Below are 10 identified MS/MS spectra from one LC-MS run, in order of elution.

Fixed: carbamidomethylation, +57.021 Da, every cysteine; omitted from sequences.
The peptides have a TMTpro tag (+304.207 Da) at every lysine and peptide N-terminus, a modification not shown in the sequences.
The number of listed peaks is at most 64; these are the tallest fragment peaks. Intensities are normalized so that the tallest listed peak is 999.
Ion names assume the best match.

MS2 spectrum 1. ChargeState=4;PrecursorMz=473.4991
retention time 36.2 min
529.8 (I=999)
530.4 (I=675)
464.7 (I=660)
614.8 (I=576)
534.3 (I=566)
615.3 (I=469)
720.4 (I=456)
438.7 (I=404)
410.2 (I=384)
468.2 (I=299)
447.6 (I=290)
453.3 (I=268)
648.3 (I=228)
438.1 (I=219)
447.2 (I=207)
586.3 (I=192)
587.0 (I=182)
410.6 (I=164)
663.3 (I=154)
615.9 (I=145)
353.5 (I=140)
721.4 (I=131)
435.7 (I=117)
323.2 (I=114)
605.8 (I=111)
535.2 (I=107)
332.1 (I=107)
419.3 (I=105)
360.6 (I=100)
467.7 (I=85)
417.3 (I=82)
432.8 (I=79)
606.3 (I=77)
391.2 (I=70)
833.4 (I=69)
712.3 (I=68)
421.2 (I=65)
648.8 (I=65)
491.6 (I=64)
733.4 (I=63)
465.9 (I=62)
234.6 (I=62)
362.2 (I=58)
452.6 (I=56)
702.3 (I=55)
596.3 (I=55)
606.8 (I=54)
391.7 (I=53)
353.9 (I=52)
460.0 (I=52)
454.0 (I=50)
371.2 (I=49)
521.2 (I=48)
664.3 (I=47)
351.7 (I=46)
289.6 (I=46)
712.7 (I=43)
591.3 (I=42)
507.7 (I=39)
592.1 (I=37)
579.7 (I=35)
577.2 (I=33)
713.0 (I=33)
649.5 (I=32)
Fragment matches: 362.2 (b1); 371.2 (y3); 410.2 (y11^3); 419.3 (b2); 435.7 (y7^2); 453.3 (y12^3); 467.7 (b7^2); 468.2 (y4); 529.8 (y9^2); 534.3 (b3); 535.2 (b3 isotope); 586.3 (y10^2); 596.3 (y5); 614.8 (y11^2); 648.3 (b10^2); 663.3 (b4); 664.3 (b4 isotope); 712.3 (b11^2); 720.4 (b5); 721.4 (b5 isotope); 733.4 (y6); 833.4 (b6)
Top candidate: GGDEGLTSHHQPPVR, almost certain, 99%

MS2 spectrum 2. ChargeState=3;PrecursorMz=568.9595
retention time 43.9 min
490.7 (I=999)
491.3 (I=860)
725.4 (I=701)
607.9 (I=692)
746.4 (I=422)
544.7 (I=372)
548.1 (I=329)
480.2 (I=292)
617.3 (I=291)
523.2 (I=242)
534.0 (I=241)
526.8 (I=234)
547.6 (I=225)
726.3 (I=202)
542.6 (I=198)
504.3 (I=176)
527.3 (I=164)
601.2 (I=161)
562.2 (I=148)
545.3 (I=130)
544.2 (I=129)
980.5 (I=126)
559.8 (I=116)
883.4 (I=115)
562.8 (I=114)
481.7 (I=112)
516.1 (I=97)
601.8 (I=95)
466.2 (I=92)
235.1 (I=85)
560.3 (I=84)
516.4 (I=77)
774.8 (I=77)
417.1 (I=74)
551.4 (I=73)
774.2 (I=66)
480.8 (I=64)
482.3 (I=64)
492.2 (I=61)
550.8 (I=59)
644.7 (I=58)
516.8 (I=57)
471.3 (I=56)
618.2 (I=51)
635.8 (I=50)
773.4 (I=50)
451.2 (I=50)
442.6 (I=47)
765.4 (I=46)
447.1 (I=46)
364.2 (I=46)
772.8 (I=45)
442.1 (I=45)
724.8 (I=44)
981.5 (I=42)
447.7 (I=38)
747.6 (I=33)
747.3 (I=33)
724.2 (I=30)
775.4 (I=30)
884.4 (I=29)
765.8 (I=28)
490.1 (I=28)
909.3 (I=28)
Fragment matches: 417.1 (y4); 442.1 (y8^2); 471.3 (b6-H2O^2); 480.2 (b6^2); 481.7 (y9-H2O^2); 490.7 (y9^2); 491.3 (b2); 492.2 (b2 isotope); 504.3 (y5); 544.7 (b7^2); 562.2 (b3); 601.2 (b8^2); 607.9 (y11^2); 617.3 (y6); 618.2 (y6 isotope); 725.4 (b4); 726.3 (b4 isotope); 746.4 (y7); 747.3 (y7 isotope); 765.8 (b12^2); 883.4 (y8); 884.4 (y8 isotope); 980.5 (y9); 981.5 (y9 isotope)
Top candidate: ADAYPHELSGGQR, almost certain, 99%

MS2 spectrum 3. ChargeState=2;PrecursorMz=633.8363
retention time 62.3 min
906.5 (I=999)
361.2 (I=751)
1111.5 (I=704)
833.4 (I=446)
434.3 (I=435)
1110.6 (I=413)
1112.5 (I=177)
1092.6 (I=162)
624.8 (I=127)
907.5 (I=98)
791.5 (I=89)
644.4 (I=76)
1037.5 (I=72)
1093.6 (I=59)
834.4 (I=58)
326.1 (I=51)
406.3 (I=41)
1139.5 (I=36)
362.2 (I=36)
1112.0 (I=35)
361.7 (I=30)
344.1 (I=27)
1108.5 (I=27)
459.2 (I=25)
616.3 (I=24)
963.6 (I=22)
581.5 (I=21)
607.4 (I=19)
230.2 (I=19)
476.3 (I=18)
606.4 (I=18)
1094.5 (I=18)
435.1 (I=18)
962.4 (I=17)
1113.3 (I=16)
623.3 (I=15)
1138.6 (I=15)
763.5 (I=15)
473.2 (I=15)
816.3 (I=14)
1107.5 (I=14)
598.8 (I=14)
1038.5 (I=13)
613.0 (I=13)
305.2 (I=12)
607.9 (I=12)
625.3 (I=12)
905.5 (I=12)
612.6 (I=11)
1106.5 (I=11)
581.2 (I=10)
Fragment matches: 344.1 (y3-NH3); 361.2 (y3); 406.3 (a1); 434.3 (b1); 435.1 (b1 isotope); 459.2 (y4-NH3); 616.3 (a3); 624.8 (prec-H2O^2); 644.4 (b3); 791.5 (b4); 833.4 (y7); 834.4 (y7 isotope); 906.5 (b5); 907.5 (b5 isotope); 963.6 (b6); 1092.6 (b7); 1093.6 (b7 isotope)
Top candidate: EPLFDGER, almost certain, 99%

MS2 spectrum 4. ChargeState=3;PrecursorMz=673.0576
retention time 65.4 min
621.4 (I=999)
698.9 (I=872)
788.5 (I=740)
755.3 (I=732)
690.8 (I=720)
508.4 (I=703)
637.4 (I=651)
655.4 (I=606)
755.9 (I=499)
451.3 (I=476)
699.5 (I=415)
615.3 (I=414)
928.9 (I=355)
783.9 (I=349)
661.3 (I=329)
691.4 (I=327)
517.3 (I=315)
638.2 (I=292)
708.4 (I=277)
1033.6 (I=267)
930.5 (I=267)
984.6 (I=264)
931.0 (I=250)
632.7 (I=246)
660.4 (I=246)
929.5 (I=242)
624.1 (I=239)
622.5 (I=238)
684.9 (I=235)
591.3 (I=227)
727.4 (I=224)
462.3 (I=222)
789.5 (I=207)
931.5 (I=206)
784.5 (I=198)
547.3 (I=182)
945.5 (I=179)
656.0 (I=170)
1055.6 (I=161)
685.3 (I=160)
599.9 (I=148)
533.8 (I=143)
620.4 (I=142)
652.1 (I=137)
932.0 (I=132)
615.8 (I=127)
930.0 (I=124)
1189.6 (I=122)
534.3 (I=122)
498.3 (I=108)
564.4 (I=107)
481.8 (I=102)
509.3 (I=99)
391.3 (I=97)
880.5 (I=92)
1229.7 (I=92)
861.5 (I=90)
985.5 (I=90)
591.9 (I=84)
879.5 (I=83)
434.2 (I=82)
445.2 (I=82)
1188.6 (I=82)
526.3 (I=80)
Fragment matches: 391.3 (b4^2); 451.3 (y1); 498.3 (b6^2); 508.4 (y2); 509.3 (y2 isotope); 533.8 (b7^2); 591.3 (b8^2); 620.4 (y3-NH3); 637.4 (y3); 638.2 (y3 isotope); 655.4 (b9^2); 690.8 (b10^2); 708.4 (y4); 755.3 (b11^2); 783.9 (b12^2); 788.5 (y12^2); 880.5 (b5)
Top candidate: HILIVDADQAEGK, almost certain, 99%

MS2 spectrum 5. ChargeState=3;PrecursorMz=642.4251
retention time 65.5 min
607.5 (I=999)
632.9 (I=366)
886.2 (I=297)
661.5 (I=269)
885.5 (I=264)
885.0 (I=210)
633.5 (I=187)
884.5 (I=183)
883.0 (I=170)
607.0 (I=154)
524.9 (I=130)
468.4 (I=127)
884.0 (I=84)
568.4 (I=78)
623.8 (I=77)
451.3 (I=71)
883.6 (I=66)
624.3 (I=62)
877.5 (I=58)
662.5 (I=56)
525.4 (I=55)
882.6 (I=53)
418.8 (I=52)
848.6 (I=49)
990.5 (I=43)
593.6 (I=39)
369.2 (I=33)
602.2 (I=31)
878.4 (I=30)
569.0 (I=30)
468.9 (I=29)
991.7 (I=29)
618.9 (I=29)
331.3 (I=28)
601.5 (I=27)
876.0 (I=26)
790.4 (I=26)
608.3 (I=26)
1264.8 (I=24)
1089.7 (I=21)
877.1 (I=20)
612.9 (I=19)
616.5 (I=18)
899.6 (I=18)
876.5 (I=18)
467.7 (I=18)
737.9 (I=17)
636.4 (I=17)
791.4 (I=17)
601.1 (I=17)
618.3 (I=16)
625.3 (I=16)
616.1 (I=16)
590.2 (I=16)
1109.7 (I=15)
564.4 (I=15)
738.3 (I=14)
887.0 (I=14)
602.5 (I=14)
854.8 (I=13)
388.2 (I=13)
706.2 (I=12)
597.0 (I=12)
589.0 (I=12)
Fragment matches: 331.3 (y3^2); 369.2 (b1^2); 418.8 (b2^2); 451.3 (y1); 468.4 (b3^2); 524.9 (b4^2); 568.4 (b5^2); 623.8 (b6-H2O^2); 632.9 (b6^2); 661.5 (y3); 662.5 (y3 isotope); 790.4 (y4); 791.4 (y4 isotope); 877.5 (y5); 878.4 (y5 isotope); 990.5 (y6); 991.7 (y6 isotope); 1089.7 (y7); 1264.8 (b6)
Top candidate: KVVLSEPLK, almost certain, 99%

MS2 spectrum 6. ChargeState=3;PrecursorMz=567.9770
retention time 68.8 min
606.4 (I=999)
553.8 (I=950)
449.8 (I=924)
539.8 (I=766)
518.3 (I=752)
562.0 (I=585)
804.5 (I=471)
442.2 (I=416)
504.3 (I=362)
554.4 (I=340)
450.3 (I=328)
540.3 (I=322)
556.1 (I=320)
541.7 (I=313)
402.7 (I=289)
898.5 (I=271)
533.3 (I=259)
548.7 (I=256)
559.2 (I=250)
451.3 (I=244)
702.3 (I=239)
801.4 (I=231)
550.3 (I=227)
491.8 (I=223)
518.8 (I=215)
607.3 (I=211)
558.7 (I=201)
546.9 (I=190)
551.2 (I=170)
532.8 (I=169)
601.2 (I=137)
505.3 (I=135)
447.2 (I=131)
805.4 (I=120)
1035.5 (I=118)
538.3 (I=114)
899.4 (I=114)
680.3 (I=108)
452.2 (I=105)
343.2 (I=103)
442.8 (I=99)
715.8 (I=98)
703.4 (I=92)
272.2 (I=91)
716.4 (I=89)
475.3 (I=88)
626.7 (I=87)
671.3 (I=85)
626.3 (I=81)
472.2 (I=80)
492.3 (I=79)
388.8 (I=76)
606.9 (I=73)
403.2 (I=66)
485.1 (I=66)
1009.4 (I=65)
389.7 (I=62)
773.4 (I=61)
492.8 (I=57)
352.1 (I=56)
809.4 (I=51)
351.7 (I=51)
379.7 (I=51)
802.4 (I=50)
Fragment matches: 272.2 (y2); 343.2 (y3); 351.7 (y6^2); 442.2 (b6-H2O^2); 449.8 (y8^2); 472.2 (y4); 475.3 (b2); 548.7 (y10^2); 562.0 (prec-H2O^3); 601.2 (y5); 606.4 (b3); 606.9 (b9-H2O^2); 680.3 (b10^2); 702.3 (y6); 715.8 (b11^2); 801.4 (y7); 802.4 (y7 isotope); 804.5 (b5); 805.4 (b5 isotope); 898.5 (y8); 899.4 (y8 isotope)
Top candidate: LGMPTPVTEEAPR, almost certain, 99%

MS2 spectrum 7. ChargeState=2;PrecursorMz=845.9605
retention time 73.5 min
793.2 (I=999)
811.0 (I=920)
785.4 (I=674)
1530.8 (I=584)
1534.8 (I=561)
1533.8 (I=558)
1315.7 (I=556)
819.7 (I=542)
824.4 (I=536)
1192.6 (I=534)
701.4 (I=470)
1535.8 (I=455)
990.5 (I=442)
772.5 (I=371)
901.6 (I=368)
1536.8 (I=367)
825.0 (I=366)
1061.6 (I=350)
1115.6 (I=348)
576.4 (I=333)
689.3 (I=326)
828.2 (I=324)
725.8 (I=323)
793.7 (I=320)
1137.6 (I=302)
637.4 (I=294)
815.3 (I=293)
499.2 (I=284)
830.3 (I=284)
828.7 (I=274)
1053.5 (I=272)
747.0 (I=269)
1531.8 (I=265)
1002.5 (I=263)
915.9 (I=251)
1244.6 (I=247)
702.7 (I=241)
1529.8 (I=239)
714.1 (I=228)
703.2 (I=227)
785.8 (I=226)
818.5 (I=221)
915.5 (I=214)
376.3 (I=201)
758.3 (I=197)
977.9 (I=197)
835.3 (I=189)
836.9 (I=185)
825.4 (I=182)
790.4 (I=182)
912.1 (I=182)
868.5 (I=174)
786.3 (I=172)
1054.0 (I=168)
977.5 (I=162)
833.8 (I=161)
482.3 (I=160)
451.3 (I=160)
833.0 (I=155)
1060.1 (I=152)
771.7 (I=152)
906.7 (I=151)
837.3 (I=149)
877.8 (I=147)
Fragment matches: 376.3 (b1); 451.3 (y8^2); 482.3 (y4-NH3); 499.2 (y4); 576.4 (b3); 689.3 (b4); 701.4 (y6); 772.5 (b5-H2O); 790.4 (b5); 830.3 (y7); 836.9 (prec-H2O^2); 901.6 (y8); 990.5 (b7); 1002.5 (y9); 1061.6 (b8); 1115.6 (y10); 1192.6 (b9); 1244.6 (y11); 1315.7 (y12)
Top candidate: AAELTAEAMPNLR, almost certain, 99%

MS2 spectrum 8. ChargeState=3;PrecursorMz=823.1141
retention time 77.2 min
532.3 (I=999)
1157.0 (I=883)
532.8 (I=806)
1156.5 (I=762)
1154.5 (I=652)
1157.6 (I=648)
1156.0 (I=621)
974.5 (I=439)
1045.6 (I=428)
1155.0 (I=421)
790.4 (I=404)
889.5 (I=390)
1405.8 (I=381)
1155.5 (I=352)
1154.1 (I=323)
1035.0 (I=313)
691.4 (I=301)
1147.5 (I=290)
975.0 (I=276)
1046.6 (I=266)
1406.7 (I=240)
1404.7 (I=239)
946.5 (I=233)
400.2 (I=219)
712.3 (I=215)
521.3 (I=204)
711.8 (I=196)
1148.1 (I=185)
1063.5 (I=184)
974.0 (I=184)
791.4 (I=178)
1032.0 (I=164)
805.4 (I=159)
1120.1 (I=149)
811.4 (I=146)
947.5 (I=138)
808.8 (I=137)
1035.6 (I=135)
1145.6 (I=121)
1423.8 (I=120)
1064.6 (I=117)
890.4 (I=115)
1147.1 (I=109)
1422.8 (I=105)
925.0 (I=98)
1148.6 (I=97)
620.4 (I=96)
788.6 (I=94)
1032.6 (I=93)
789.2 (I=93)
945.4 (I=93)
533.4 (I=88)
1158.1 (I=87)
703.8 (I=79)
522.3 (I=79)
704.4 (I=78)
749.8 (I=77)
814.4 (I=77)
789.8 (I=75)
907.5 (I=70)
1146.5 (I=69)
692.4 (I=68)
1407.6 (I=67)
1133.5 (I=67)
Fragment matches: 400.2 (y4); 521.3 (b2); 522.3 (b2 isotope); 532.3 (y10^2); 620.4 (b3); 691.4 (b4); 692.4 (b4 isotope); 712.3 (y13^2); 790.4 (b5); 791.4 (b5 isotope); 889.5 (b6); 890.4 (b6 isotope); 925.0 (y18^2); 945.4 (y9-NH3); 946.5 (b7); 947.5 (b7 isotope); 974.5 (y19^2); 1032.0 (y20^2); 1035.0 (b17^2); 1045.6 (b8); 1046.6 (b8 isotope); 1063.5 (y10); 1064.6 (y10 isotope); 1147.5 (b20^2); 1404.7 (b11); 1422.8 (y13)
Top candidate: TDVAVVGVPFDTGVSYRPGAR, almost certain, 99%

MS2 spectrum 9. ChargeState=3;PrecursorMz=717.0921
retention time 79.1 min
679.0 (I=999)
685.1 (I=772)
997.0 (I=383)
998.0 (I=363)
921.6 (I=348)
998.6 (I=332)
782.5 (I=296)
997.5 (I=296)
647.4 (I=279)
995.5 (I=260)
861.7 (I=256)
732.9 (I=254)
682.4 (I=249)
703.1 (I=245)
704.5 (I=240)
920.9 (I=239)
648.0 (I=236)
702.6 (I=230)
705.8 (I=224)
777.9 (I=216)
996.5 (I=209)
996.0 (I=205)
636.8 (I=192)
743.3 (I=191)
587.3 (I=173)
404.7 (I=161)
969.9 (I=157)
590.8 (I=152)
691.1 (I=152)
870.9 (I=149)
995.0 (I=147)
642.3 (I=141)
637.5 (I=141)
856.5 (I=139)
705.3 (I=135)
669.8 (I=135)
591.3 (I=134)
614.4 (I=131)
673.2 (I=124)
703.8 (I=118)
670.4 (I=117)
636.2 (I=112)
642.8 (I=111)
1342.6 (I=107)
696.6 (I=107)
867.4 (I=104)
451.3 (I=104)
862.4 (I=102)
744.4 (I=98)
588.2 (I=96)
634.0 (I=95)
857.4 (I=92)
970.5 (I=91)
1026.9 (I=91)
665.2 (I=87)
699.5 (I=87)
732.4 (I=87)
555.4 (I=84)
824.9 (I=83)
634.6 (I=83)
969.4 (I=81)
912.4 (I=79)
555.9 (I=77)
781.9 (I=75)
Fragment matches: 555.4 (b5^2); 587.3 (y5); 647.4 (b7^2); 732.9 (b9^2); 743.3 (y7); 744.4 (y7 isotope); 782.5 (b10^2); 856.5 (y8); 857.4 (y8 isotope); 969.4 (y9)
Top candidate: KAPGFALLGVPGEER, highly likely, 90%

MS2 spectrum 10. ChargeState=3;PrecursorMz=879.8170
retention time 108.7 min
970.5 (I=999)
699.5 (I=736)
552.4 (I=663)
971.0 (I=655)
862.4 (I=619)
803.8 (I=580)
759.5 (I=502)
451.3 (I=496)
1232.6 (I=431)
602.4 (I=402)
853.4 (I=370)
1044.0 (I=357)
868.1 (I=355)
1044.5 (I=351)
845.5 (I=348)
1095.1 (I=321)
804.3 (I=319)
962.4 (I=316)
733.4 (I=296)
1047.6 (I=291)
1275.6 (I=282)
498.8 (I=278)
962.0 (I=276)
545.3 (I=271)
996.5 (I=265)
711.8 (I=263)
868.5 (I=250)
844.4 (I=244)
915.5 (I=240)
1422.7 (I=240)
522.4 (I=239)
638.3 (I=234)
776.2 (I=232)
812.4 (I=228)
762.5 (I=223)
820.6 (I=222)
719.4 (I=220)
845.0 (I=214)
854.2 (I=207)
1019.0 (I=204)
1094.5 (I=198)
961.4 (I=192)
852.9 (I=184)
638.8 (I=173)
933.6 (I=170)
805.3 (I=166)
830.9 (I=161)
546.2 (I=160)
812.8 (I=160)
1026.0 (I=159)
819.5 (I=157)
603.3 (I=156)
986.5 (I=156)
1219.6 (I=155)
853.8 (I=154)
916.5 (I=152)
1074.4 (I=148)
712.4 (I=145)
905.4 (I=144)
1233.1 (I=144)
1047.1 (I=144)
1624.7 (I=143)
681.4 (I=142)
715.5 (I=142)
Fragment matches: 545.3 (y4); 602.4 (y5); 603.3 (y5 isotope); 715.5 (y6); 719.4 (b12^2); 776.2 (b13^2); 820.6 (b5); 844.4 (y7); 852.9 (y17^2 or b15-H2O^2); 862.4 (b15^2); 915.5 (y8); 916.5 (y8 isotope); 933.6 (b6); 962.4 (b17^2); 986.5 (y9); 1019.0 (b18^2); 1047.1 (b19^2); 1232.6 (b22^2)
Top candidate: IFAALLSSDSGALTAAELGEQLR, highly likely, 90%

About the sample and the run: Sample organism: Streptomyces formicae. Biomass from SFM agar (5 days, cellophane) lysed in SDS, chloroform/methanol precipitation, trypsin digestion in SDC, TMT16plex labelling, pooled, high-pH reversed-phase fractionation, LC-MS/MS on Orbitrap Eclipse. Sample details: material: whole-cell biomass; medium: SFM agar; time: 5 days growth. Proteins were subjected to digestion with trypsin. The mass spectrometer used was Orbitrap Eclipse, with CID as the fragmentation method. Fragment m/z values are accurate only to about 0.5.